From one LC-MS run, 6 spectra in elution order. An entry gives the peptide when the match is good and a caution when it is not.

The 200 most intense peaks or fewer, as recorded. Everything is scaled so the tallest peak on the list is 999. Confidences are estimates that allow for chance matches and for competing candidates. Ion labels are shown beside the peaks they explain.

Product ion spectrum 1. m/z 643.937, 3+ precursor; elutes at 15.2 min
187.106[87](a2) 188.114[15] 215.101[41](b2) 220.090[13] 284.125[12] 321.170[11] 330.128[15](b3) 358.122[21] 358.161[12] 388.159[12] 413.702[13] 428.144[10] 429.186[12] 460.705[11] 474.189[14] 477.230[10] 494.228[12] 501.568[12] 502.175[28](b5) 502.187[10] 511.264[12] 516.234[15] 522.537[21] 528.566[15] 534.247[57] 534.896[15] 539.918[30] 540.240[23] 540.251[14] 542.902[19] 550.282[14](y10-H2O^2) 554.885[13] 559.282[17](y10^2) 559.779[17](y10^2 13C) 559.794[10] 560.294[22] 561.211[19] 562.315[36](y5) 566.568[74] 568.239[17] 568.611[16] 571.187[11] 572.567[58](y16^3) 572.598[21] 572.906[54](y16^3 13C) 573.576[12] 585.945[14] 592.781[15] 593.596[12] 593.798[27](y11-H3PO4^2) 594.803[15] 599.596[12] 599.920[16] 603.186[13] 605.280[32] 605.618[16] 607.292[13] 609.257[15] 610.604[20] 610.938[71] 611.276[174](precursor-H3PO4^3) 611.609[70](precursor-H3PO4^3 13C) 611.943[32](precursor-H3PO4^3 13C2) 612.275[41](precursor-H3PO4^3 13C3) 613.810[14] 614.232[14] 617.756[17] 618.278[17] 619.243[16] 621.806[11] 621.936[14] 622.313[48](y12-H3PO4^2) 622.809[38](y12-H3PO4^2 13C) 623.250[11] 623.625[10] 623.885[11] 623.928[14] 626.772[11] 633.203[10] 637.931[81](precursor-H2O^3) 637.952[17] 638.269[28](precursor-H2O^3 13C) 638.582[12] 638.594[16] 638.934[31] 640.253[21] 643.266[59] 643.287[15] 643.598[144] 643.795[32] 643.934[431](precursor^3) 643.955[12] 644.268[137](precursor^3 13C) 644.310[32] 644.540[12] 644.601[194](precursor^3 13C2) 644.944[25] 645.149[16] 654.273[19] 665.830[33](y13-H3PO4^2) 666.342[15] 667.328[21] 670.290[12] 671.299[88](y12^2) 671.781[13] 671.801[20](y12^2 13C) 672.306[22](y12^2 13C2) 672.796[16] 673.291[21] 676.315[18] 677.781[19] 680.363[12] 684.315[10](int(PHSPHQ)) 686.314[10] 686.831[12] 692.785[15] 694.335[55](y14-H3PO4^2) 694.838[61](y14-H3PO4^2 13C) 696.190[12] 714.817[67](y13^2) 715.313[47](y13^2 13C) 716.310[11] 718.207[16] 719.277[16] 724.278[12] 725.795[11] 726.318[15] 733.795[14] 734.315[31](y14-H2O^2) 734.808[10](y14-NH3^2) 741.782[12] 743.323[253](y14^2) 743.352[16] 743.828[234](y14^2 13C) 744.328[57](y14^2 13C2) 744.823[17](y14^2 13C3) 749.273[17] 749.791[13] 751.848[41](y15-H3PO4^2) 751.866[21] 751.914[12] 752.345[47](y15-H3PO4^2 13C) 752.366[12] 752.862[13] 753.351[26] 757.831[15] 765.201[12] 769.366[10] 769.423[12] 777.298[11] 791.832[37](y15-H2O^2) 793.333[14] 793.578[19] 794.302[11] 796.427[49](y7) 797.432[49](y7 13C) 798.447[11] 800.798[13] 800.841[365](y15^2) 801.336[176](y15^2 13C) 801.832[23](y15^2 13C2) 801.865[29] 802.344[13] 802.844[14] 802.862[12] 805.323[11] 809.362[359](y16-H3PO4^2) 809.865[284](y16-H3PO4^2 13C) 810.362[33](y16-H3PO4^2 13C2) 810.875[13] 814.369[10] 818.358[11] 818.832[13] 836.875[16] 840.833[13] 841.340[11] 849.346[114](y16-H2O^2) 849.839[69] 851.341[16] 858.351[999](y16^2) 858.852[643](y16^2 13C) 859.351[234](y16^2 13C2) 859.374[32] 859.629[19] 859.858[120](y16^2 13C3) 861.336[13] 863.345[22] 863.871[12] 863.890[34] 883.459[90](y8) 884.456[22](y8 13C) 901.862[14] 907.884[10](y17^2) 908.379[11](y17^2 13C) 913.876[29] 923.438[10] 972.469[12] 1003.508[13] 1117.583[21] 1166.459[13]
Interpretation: DVDDGSGS[Phospho]PHSPHQLSSK
How sure: very high
Chemical formula: C75H117N24O34P; Intensity explained: 71%; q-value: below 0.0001; Taxon: Homo sapiens

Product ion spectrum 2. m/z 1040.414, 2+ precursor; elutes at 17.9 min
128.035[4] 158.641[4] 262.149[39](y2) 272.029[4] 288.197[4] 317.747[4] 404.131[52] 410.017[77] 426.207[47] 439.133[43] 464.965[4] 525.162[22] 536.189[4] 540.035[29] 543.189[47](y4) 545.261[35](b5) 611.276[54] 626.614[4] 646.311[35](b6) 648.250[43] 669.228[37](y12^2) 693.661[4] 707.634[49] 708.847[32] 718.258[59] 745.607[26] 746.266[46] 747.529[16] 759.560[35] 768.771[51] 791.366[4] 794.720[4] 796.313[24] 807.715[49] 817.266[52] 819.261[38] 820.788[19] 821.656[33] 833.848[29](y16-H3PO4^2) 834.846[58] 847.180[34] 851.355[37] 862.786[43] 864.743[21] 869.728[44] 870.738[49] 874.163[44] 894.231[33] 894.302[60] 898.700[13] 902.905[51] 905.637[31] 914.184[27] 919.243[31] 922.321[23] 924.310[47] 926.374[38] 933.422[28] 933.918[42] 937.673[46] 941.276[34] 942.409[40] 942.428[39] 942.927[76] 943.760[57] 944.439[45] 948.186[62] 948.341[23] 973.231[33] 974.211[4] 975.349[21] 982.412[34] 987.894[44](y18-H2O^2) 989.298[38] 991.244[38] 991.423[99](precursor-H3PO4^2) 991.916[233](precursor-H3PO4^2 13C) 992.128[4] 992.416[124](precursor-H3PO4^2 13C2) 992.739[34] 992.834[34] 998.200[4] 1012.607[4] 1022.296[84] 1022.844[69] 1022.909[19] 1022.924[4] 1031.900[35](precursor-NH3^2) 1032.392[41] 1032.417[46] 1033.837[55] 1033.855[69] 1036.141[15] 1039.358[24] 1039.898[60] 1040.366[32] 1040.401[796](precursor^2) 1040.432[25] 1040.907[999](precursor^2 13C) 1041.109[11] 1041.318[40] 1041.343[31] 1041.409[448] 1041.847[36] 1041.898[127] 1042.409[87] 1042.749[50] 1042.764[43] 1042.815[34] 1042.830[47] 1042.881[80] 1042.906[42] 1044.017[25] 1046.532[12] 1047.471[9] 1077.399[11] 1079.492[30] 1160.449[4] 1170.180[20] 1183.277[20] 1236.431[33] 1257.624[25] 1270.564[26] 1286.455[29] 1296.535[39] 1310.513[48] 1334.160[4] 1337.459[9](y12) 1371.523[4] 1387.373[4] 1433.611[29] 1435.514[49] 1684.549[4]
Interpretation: SIDTQTPGGADRGS[Phospho]NNS[Phospho]SR
How sure: moderate
Other contenders: SIDTQTPGGADRGS[Phospho]NNSS[Phospho]R (very low)
These differ only in where the modification sits.

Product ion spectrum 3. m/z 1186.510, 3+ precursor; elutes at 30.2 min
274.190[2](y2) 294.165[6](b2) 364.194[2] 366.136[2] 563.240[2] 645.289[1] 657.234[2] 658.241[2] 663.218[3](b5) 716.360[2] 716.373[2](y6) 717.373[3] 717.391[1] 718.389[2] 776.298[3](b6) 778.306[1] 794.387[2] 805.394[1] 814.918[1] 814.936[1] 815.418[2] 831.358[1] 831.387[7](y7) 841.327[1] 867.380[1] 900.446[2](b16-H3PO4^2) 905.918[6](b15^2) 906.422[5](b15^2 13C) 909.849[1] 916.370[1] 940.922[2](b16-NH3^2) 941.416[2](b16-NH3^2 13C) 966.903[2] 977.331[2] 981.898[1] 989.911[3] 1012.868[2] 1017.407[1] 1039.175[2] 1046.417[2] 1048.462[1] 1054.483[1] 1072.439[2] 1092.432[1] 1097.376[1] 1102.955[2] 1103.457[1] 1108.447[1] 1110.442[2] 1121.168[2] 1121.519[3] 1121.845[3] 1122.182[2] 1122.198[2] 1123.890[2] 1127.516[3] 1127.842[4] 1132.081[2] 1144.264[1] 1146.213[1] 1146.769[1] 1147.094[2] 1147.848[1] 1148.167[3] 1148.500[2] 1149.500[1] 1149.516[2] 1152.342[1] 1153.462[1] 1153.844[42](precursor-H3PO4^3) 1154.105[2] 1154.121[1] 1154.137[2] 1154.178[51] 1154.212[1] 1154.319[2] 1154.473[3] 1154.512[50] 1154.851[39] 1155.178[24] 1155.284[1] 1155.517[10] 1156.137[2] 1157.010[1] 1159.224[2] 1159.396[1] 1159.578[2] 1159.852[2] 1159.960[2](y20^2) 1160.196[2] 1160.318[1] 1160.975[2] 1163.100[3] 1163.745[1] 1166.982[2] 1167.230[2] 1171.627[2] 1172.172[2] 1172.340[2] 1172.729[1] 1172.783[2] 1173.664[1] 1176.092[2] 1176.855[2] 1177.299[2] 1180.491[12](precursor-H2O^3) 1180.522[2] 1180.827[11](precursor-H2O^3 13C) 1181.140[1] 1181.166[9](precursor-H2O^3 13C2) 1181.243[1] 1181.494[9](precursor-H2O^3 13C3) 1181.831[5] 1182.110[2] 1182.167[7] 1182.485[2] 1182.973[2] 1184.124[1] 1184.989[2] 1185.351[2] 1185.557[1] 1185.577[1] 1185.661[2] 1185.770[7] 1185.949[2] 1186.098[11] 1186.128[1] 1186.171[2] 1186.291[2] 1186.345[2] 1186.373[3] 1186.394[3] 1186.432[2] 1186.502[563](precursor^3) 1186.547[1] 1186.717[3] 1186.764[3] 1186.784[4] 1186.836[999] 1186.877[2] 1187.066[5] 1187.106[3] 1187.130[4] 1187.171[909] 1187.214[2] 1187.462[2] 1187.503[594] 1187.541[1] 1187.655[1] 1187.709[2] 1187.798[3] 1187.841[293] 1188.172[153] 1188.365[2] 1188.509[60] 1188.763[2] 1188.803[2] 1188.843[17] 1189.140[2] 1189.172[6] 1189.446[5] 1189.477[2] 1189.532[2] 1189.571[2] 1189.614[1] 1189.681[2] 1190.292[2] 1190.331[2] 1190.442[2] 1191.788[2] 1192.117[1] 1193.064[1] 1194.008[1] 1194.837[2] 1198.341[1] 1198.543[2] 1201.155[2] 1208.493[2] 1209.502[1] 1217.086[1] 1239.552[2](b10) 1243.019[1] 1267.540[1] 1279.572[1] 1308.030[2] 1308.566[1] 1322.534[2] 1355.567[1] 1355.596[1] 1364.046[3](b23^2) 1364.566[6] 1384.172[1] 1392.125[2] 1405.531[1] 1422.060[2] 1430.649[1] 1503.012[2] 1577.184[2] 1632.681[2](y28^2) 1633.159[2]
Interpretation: RHS[Phospho]SDINHLVTQGRESPEGS[Phospho]YTDDANQEVR
How sure: very low
Other contenders: RHSS[Phospho]DINHLVTQGRESPEGS[Phospho]YTDDANQEVR (very low); RHS[Phospho]SDINHLVTQGRESPEGSYT[Phospho]DDANQEVR (very low); RHS[Phospho]SDINHLVTQGRES[Phospho]PEGSYTDDANQEVR (very low)
These differ only in where the modification sits.

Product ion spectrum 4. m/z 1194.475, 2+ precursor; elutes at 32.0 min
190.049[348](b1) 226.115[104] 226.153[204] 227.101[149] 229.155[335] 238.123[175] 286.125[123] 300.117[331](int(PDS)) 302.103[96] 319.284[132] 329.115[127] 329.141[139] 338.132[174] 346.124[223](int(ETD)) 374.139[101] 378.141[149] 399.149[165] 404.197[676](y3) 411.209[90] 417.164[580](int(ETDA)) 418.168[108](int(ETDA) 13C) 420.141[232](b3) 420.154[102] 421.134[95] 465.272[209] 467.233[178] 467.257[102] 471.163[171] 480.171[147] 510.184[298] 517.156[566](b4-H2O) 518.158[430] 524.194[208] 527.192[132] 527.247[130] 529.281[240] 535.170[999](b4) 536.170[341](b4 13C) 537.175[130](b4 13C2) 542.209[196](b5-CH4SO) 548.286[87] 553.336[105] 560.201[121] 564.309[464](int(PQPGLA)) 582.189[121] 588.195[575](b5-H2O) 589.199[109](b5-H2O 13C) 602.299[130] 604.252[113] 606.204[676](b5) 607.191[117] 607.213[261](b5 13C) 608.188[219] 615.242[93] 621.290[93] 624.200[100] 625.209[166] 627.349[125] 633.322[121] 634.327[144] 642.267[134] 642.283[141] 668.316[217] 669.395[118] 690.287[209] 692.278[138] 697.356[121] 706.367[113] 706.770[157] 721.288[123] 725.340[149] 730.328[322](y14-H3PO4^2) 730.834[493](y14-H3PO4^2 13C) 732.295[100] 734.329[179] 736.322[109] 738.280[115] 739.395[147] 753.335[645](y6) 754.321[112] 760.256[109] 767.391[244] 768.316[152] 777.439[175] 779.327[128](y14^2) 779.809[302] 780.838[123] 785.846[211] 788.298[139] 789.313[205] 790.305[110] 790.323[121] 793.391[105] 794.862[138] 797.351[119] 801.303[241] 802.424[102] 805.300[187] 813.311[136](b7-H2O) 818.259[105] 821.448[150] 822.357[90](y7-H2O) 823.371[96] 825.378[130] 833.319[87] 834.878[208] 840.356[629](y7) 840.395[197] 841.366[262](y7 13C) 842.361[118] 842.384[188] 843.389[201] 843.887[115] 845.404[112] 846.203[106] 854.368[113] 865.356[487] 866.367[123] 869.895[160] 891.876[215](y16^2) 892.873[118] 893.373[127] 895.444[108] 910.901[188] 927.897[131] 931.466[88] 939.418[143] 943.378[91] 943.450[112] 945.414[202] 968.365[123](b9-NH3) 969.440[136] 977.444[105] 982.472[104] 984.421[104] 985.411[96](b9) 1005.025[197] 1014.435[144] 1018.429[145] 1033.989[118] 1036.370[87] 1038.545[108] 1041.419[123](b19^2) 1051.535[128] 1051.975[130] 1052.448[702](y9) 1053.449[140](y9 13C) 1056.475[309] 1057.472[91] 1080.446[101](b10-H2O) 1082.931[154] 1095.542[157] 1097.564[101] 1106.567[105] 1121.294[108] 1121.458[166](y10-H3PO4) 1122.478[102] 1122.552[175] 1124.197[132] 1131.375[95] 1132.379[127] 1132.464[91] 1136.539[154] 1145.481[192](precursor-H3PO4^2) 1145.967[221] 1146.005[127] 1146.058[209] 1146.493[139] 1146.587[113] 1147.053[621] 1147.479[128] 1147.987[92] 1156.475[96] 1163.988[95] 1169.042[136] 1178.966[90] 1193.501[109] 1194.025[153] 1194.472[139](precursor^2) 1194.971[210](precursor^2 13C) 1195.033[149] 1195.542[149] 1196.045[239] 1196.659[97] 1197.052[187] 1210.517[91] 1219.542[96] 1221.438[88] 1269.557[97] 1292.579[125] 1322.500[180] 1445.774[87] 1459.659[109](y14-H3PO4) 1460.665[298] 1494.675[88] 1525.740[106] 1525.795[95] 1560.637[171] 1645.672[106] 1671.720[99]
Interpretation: [Acetyl]-M[Oxidation]ETDAPQPGLAS[Phospho]PDSPHDPC[Carbamidomethyl]K
How sure: high
Chemical formula: C95H147N26O40PS2; Intensity explained: 33%; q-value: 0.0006; Taxon: Homo sapiens

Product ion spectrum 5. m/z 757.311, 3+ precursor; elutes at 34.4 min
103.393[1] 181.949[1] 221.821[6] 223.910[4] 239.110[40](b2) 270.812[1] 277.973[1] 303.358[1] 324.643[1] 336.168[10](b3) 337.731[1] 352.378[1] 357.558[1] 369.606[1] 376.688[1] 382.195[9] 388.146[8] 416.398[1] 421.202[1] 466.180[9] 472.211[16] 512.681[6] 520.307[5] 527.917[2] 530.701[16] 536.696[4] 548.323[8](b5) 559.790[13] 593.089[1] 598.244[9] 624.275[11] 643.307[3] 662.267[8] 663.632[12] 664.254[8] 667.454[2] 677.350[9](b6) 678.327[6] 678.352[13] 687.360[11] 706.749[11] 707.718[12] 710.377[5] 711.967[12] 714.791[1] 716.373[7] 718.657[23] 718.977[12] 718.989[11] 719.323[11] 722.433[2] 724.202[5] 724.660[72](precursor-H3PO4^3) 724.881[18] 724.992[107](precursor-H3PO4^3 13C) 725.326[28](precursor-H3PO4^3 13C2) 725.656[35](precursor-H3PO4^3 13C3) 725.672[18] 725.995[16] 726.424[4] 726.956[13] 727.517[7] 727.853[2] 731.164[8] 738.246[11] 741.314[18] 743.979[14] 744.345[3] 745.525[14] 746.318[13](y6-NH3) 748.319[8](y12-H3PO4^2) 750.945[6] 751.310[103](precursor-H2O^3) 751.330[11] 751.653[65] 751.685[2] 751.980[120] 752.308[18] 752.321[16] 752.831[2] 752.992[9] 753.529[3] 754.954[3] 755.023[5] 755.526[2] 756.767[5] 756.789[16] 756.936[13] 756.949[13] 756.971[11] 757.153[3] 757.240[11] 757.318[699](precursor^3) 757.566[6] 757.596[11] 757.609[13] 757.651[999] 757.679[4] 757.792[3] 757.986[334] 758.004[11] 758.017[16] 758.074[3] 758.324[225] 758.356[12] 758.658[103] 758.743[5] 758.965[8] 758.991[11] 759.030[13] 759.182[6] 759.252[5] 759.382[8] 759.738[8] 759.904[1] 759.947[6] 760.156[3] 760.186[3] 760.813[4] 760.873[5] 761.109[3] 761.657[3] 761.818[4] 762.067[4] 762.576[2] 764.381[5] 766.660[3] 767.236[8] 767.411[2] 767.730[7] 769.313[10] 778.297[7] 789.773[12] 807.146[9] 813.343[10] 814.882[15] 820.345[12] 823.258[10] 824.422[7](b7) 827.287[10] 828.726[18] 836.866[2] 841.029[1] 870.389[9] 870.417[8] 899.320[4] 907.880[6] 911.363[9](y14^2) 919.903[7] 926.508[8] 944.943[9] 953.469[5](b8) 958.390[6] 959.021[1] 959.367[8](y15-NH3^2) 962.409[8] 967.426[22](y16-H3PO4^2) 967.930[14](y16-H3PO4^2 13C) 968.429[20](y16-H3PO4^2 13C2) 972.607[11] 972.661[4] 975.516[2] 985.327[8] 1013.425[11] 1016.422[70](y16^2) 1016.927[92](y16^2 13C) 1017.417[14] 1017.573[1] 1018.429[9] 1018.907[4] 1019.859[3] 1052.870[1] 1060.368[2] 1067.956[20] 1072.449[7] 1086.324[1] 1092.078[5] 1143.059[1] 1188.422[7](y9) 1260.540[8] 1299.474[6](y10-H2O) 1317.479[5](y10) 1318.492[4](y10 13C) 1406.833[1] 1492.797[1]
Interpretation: HTPLVEFEEEES[Phospho]DKRESE
How sure: moderate
Other contenders: HTPLVEFEEEESDKRES[Phospho]E (very low)
These differ only in where the modification sits.
Taxon: Homo sapiens

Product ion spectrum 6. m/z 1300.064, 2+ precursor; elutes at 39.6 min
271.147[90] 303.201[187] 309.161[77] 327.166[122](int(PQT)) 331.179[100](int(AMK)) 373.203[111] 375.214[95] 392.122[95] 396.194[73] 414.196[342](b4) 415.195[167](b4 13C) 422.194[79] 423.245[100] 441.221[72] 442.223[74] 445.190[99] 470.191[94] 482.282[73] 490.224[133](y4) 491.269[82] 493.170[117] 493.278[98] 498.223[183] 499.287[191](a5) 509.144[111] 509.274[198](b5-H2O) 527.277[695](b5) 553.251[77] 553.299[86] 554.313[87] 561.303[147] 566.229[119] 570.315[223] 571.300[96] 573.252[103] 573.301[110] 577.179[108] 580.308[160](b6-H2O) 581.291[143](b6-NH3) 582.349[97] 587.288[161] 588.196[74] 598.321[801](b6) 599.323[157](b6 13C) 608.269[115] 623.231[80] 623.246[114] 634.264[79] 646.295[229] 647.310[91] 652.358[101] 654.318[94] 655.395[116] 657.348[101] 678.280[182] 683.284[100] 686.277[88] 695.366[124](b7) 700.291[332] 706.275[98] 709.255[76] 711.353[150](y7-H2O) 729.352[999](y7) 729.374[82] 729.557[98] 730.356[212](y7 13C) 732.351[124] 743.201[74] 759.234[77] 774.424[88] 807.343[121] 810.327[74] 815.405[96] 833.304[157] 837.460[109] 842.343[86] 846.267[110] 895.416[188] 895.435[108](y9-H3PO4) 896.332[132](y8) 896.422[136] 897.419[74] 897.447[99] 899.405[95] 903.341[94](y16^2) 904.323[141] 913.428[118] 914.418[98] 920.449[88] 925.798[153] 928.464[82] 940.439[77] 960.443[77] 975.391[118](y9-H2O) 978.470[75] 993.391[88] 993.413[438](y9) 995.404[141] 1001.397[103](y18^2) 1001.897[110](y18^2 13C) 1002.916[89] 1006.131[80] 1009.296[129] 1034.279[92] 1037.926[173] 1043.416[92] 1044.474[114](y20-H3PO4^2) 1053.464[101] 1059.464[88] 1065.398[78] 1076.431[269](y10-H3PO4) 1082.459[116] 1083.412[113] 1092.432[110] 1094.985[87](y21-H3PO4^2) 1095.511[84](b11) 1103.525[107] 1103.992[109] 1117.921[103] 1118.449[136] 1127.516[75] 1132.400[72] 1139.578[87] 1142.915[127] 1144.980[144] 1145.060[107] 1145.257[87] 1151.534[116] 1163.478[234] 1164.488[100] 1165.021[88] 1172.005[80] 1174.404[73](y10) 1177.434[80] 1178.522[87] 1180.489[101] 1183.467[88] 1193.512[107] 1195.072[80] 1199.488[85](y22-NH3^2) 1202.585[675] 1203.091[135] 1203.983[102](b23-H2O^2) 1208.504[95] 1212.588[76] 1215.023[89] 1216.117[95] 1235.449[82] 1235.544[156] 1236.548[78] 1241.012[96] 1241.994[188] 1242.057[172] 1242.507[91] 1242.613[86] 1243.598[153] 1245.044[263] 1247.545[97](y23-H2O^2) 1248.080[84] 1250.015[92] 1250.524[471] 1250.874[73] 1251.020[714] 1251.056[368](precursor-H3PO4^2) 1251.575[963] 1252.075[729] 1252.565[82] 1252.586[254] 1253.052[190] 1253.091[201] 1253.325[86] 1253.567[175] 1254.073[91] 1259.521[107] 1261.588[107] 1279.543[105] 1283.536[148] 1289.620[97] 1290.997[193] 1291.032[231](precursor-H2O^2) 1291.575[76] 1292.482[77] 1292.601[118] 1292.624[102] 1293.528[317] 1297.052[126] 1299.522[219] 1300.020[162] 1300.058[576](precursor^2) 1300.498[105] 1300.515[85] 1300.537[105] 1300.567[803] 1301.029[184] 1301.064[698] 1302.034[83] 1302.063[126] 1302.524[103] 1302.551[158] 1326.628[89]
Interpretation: SPQTLAPVGEDAMKT[Phospho]PS[Phospho]PAAEDAR
How sure: high
Chemical formula: C102H169N29O44P2S; Intensity explained: 25%; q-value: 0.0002; Taxon: Homo sapiens

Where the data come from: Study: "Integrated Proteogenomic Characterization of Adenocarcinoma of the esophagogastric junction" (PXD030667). In terms of species, the sample is from Homo sapiens. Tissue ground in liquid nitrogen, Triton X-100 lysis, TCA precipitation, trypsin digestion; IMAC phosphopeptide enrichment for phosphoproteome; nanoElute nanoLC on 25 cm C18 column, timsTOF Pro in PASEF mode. Protein digestion was performed with trypsin.